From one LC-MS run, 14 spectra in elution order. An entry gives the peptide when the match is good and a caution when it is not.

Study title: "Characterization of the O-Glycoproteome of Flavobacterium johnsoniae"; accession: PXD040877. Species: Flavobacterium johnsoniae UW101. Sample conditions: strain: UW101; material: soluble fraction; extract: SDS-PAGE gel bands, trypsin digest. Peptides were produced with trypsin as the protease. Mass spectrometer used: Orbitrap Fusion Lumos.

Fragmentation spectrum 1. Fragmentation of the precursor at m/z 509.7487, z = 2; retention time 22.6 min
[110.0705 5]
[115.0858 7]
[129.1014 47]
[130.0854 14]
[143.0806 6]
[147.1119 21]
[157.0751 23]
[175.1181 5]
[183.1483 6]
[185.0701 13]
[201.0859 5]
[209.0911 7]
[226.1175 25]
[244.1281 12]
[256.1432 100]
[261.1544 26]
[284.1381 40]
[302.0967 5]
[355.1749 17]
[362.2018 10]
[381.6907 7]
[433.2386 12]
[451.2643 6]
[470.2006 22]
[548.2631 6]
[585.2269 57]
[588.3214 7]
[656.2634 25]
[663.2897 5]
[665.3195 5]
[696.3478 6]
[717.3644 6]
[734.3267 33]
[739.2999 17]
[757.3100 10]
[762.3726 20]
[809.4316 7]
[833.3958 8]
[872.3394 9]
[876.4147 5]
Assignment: AANPNNFE[+14.0157]K
Posterior probability: 0.35
Fragment annotation:
129.1014: y1-H2O
147.1119: y1
762.3726: y6
130.0854: y1-NH3
381.6907: y6++
115.0858: a2
143.0806: b2
876.4147: y7
665.3195: y5

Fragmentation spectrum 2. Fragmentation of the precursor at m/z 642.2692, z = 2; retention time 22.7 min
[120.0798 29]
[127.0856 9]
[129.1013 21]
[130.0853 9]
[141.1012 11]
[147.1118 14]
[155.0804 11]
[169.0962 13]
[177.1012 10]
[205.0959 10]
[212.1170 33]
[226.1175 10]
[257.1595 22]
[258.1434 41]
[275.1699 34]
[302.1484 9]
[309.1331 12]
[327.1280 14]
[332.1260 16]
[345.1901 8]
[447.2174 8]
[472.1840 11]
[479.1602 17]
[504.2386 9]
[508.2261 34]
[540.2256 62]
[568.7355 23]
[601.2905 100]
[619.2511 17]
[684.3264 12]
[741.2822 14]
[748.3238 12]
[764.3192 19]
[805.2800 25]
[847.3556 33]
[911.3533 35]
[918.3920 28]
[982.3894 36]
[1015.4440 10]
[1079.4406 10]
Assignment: FGPAM[+31.9898]M[+15.9949]PGGDQK
Posterior probability: 0.90
Species: Flavobacterium johnsoniae
Fragment annotation:
601.2905: y6
540.2256: y10++
258.1434: y2-NH3
982.3894: y9
911.3533: y8
508.2261: y10-CH4SO++
275.1699: y2
847.3556: y8-CH4SO
120.0798: imm F
918.3920: y9-CH4SO
568.7355: y11++
257.1595: y2-H2O
129.1013: y1-H2O
479.1602: internal PAM[+31.9898]M[+15.9949]
619.2511: b6-CH4SO
332.1260: internal PAM[+31.9898]
147.1118: y1
327.1280: internal PGGD
169.0962: internal PA
748.3238: y7
684.3264: y7-CH4SO
141.1012: internal PA-CO
155.0804: internal GP
205.0959: b2
1015.4440: y10-CH4SO
177.1012: a2
226.1175: internal GPA
1079.4406: y10
504.2386: y5
127.0856: internal GP-CO
302.1484: b3
130.0853: y1-NH3
447.2174: y4

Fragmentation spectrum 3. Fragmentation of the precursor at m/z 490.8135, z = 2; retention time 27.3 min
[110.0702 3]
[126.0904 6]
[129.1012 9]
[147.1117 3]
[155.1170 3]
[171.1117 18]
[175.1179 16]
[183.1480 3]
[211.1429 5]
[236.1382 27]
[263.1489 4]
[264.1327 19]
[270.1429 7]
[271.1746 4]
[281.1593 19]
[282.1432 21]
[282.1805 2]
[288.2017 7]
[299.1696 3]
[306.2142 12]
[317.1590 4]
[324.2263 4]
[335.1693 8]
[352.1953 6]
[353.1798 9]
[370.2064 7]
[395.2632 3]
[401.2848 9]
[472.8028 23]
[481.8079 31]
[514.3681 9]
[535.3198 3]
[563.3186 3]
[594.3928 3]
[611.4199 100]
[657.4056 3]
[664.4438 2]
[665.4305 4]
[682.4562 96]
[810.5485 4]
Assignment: [+42.0106]-QKAPLIIR
Posterior probability: 0.85
Species: Flavobacterium johnsoniae
Fragment annotation:
611.4199: y5
682.4562: y6
481.8079: precursor-H2O++
282.1432: b2-NH3
281.1593: b2-H2O
175.1179: y1
306.2142: y5++
514.3681: y4
353.1798: b3-NH3
401.2848: y3
288.2017: y2
370.2064: b3
352.1953: b3-H2O
211.1429: internal PL
324.2263: internal PLI
271.1746: a2
810.5485: y7
665.4305: y6-NH3
594.3928: y5-NH3
183.1480: internal PL-CO
563.3186: b5-NH3
395.2632: internal APLI
299.1696: b2
282.1805: internal APL

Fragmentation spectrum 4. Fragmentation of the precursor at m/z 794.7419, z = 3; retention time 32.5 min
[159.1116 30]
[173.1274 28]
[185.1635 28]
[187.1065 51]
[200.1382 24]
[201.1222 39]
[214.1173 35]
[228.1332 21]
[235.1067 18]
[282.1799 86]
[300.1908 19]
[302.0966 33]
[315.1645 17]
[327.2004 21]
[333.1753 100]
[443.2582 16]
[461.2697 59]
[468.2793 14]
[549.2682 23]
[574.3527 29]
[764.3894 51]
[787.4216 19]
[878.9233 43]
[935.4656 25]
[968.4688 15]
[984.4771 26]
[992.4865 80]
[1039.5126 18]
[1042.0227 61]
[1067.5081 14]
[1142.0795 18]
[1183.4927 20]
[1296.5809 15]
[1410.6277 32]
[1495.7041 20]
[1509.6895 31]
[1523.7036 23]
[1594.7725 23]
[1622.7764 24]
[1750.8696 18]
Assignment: VSIVNINN[+0.9840]GERFETYAIKGEK
Posterior probability: 0.95
Species: Flavobacterium johnsoniae
Fragment annotation:
333.1753: y3
282.1799: b3-H2O
992.4865: y17++
1042.0227: y18++
461.2697: y4
187.1065: b2
764.3894: y13++
878.9233: y15++
201.1222: internal SI
214.1173: internal VN
302.0966: internal N[+0.9840]GE
159.1116: a2
574.3527: y5
173.1274: internal SI-CO
935.4656: y16++
200.1382: internal NI-CO
228.1332: internal NI
327.2004: internal IVN
300.1908: b3
1142.0795: y20++
235.1067: internal YA
315.1645: y3-H2O
443.2582: y4-H2O

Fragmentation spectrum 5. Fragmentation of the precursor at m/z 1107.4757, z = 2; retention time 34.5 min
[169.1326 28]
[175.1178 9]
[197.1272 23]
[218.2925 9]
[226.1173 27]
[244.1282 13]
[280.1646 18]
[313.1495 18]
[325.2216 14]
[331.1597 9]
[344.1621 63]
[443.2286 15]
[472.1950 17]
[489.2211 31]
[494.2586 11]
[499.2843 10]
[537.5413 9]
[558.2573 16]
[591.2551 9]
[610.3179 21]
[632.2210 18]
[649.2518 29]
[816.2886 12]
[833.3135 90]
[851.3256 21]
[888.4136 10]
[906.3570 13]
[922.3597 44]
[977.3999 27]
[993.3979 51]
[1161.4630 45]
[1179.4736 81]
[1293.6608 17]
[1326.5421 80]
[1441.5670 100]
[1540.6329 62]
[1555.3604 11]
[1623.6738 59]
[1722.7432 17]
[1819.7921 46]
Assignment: SDKPVM[+15.9949]VDFWAAW[+15.9949]C[+57.0215]GPC[+57.0215]R
Posterior probability: 0.75
Fragment annotation:
1441.5670: y11
1179.4736: y9
1326.5421: y10
344.1621: internal PVM[+15.9949]
1540.6329: y12
1623.6738: y13-CH4SO
993.3979: y8
1819.7921: y15-CH4SO
922.3597: y7
489.2211: y4
649.2518: y5
169.1326: internal PV-CO
197.1272: internal PV
851.3256: y6
610.3179: b6-CH4SO
632.2210: y5-NH3
313.1495: b3-H2O
472.1950: y4-NH3
1722.7432: y14-CH4SO
558.2573: internal PVM[+15.9949]VD
443.2286: internal PVM[+15.9949]V
325.2216: internal KPV
244.1282: internal DK
888.4136: b8
331.1597: b3
175.1178: y1

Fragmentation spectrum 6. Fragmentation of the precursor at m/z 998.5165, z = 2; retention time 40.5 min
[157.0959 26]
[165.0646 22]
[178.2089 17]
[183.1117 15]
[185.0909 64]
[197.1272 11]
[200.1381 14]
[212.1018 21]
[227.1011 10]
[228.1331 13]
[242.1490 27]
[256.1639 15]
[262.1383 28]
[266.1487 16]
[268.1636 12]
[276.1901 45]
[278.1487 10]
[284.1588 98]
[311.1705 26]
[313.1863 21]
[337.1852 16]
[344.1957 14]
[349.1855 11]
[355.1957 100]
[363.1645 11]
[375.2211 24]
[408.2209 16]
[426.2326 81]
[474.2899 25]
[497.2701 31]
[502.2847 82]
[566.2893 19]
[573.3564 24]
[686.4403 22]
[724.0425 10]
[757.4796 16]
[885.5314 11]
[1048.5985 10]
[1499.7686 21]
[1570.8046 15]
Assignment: [+42.0106]-AAVAAASYSNYQAIVVLDK
Posterior probability: 0.85
Species: Flavobacterium johnsoniae
Fragment annotation:
355.1957: b4
284.1588: b3
426.2326: b5
185.0909: b2
497.2701: b6
262.1383: y2
242.1490: internal AVA
157.0959: a2
474.2899: y4
573.3564: y5
375.2211: y3
686.4403: y6
313.1863: internal QAI
1499.7686: y13
566.2893: b7-H2O
757.4796: y7
337.1852: b4-H2O
408.2209: b5-H2O
266.1487: b3-H2O
1570.8046: y14
256.1639: a3
885.5314: y8
363.1645: internal YQA
1048.5985: y9

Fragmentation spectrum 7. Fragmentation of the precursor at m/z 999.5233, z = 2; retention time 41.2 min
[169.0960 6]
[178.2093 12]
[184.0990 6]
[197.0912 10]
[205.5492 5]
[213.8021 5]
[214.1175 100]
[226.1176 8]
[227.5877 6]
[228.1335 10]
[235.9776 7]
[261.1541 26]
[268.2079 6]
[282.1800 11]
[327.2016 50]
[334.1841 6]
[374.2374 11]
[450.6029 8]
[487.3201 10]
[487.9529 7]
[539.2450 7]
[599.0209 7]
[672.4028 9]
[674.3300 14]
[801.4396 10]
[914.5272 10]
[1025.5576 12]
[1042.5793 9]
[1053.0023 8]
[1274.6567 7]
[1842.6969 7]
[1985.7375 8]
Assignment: VNLLN[+0.9840]GNTEQIENALINK
Posterior probability: 0.80
Also possible: VNLLNGN[+0.9840]TEQIENALINK - 0.10
Species: Flavobacterium johnsoniae
Fragment annotation, taking the likeliest candidate:
214.1175: b2
327.2016: b3
261.1541: y2
1025.5576: y9-NH3
374.2374: y3
487.3201: y4
197.0912: b2-NH3
914.5272: y8
228.1335: internal NL
801.4396: y7
1042.5793: y9
672.4028: y6

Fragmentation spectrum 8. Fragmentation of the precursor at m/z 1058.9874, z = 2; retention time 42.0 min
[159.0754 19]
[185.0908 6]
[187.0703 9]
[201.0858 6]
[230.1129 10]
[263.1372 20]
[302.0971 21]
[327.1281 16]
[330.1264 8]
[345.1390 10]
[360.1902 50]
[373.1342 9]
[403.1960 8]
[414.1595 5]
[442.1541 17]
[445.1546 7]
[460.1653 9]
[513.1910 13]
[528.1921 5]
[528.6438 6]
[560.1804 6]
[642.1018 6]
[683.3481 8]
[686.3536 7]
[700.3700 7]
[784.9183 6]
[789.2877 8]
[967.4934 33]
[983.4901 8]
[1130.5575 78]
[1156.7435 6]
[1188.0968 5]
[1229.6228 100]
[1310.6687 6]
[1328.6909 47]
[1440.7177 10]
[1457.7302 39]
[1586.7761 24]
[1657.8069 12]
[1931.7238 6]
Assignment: SAADDAEEVVYD[-18.0106]GIRPSPPF
Posterior probability: 0.85
Species: Flavobacterium johnsoniae
Fragment annotation:
1229.6228: y11
1130.5575: y10
360.1902: y3
1328.6909: y12
1457.7302: y13
967.4934: y9
1586.7761: y14
302.0971: internal ADD
263.1372: y2
159.0754: b2
442.1541: b5-H2O
327.1281: b4-H2O
513.1910: b6-H2O
1657.8069: y15
345.1390: b4
1440.7177: y13-NH3
230.1129: b3
460.1653: b5
187.0703: internal AD
373.1342: internal AADD
330.1264: internal AEE
789.2877: b8
683.3481: y6-NH3
445.1546: internal DAEE
700.3700: y6
1310.6687: y12-H2O
201.0858: internal AE
185.0908: internal PS

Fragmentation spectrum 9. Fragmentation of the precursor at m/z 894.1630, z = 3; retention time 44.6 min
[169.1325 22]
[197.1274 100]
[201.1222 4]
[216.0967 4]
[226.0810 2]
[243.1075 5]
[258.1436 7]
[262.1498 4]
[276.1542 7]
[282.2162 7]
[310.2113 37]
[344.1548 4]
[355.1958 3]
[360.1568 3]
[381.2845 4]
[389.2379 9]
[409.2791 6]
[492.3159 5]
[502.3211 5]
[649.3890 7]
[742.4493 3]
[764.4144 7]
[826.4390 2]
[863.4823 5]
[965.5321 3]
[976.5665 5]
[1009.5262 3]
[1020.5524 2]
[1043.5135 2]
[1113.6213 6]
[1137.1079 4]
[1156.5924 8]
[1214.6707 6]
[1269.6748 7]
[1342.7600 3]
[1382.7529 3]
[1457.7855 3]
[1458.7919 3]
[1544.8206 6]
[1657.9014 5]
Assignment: [+26.0157]-IGIVTNQTGILSDKTHLVDFLLEK
Posterior probability: 0.90
Species: Flavobacterium johnsoniae
Fragment annotation:
197.1274: b2
310.2113: b3
169.1325: a2
389.2379: y3
649.3890: y5
258.1436: y2-H2O
282.2162: a3
276.1542: y2
764.4144: y6
409.2791: b4
1113.6213: y9
1544.8206: y13
1214.6707: y10
976.5665: y8
863.4823: y7
243.1075: internal NQ
492.3159: b5-H2O
502.3211: y4
1657.9014: y14
344.1548: internal TNQ
201.1222: internal VT
381.2845: a4
216.0967: internal TN
1342.7600: y11
1458.7919: y12 isotope
1457.7855: y12
1020.5524: y18-NH3++

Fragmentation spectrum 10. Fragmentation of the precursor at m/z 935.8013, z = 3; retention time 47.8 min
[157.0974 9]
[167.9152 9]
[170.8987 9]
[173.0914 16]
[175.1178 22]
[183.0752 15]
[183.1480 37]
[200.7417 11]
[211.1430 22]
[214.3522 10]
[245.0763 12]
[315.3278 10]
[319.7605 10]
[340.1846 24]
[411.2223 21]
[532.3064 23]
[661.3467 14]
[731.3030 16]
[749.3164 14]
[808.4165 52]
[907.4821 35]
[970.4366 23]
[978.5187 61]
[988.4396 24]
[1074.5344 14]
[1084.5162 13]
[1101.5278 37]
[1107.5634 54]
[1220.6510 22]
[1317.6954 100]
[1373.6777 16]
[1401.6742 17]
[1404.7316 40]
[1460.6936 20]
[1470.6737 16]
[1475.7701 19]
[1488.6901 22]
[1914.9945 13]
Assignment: EAGDYGRPAALQTASPIEAVFEE[+14.0157]ITR
Posterior probability: 0.85
Species: Flavobacterium johnsoniae
Fragment annotation:
1317.6954: y11
978.5187: y8
1107.5634: y9
808.4165: y6
1404.7316: y12
1101.5278: b11
183.1480: internal PI-CO
907.4821: y7
340.1846: internal PIE
988.4396: b10
532.3064: y4
970.4366: b10-H2O
211.1430: internal PI
1220.6510: y10
175.1178: y1
1488.6901: b15
411.2223: internal PIEA
1475.7701: y13
1401.6742: b14
173.0914: a2
731.3030: b7-H2O
1373.6777: a14
183.0752: b2-H2O
749.3164: b7
661.3467: y5

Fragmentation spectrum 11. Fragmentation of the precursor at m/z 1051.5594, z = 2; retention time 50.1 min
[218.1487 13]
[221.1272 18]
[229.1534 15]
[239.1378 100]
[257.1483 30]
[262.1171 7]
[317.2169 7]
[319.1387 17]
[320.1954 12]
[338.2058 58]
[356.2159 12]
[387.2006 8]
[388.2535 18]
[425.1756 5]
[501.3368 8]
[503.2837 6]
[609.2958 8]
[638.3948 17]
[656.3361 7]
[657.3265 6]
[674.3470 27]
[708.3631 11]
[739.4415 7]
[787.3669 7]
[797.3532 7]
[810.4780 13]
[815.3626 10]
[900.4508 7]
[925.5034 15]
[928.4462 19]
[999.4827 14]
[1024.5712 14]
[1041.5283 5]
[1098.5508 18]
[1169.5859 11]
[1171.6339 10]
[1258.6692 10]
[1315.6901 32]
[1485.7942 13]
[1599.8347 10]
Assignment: [+42.0106]-ITVFNGLGSFVDATHIAVAK
Posterior probability: 0.80
Fragment annotation:
239.1378: b2-H2O
338.2058: b3-H2O
1315.6901: y13
257.1483: b2
674.3470: b6
388.2535: y4
638.3948: y6
319.1387: internal FNG
229.1534: a2
925.5034: y9
1024.5712: y10
218.1487: y2
1485.7942: y15
810.4780: y8
356.2159: b3
1171.6339: y11
1258.6692: y12
1599.8347: y16
501.3368: y5
262.1171: internal FN
656.3361: b6-H2O
739.4415: y7
317.2169: y3
657.3265: b6-NH3
503.2837: b4
425.1756: internal DATH

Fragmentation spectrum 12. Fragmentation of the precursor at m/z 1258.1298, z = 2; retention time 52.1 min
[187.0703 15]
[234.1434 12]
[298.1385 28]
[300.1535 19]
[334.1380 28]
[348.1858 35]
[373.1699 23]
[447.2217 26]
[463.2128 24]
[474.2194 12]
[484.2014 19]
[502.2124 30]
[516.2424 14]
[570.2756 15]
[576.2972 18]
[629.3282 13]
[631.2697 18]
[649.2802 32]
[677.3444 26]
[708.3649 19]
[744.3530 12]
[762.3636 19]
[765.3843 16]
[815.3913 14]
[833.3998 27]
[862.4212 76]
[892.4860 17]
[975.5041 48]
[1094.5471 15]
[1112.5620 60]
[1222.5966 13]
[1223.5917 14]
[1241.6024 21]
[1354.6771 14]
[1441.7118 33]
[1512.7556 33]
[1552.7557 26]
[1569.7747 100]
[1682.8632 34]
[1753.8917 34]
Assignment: DSLGEFLALGASLEHLGQTLDNSK
Posterior probability: 0.99
Species: Flavobacterium johnsoniae
Fragment annotation:
1569.7747: y15
862.4212: y8
1112.5620: y10
975.5041: y9
348.1858: y3
1753.8917: y17
1682.8632: y16
1441.7118: y13
1512.7556: y14
649.2802: b6
502.2124: b5
334.1380: internal GEF
298.1385: b3-H2O
833.3998: b8
447.2217: internal LGEF
1552.7557: y15-NH3
677.3444: y6
463.2128: y4
373.1699: b4
1241.6024: y11
484.2014: b5-H2O
300.1535: internal LGE
762.3636: b7
631.2697: b6-H2O
576.2972: y5
187.0703: internal GE
1094.5471: y10-H2O
1223.5917: y11-H2O
1354.6771: y12
815.3913: b8-H2O
744.3530: b7-H2O
474.2194: a5
234.1434: y2

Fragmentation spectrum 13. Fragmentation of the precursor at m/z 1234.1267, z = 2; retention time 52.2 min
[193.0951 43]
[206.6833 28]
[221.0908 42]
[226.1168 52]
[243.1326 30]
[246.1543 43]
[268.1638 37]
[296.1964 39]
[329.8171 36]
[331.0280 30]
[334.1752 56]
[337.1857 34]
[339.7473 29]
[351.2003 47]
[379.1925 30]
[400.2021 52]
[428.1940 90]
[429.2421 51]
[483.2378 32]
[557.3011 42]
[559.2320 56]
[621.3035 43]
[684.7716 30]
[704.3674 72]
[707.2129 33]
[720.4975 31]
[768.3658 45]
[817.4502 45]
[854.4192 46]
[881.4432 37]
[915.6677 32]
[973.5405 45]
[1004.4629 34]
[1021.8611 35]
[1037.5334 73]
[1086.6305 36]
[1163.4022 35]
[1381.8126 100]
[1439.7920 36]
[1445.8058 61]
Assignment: GYIEPGIC[+57.0215]MPVVIGVLFGAM[+15.9949]AGAK isolated at M+1
Posterior probability: 0.90
Species: Flavobacterium johnsoniae
Fragment annotation:
1381.8126: y15-CH4SO
428.1940: internal PGIC[+57.0215]
1037.5334: y11
704.3674: y8-CH4SO
1445.8058: y15
559.2320: internal PGIC[+57.0215]M
334.1752: b3
429.2421: y5-CH4SO
973.5405: y11-CH4SO
768.3658: y8
817.4502: y9-CH4SO
621.3035: y7
193.0951: a2
221.0908: b2
557.3011: y7-CH4SO
296.1964: internal PVV
881.4432: y9
268.1638: internal PGI
1086.6305: y12-CH4SO

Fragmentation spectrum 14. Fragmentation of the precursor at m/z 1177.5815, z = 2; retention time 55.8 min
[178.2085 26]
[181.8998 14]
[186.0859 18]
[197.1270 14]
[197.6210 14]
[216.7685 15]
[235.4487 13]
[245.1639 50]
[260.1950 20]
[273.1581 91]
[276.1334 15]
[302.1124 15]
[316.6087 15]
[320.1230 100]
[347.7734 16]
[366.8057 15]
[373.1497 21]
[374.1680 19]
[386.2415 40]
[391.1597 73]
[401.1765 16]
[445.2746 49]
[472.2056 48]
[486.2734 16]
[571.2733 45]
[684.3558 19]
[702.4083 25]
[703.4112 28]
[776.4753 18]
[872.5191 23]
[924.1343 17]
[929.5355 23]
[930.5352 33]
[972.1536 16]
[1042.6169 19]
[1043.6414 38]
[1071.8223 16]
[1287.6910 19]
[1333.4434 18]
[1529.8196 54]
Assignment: DGFAVWDLYDELGGLSGIGQLK isolated at M+1
Posterior probability: 0.90
Species: Flavobacterium johnsoniae
Fragment annotation:
320.1230: b3
391.1597: b4
445.2746: y4
930.5352: y10 isotope
703.4112: y7 isotope
702.4083: y7
872.5191: y9
929.5355: y10
373.1497: b4-H2O
260.1950: y2
1042.6169: y11
401.1765: internal VWD
302.1124: b3-H2O
276.1334: internal GFA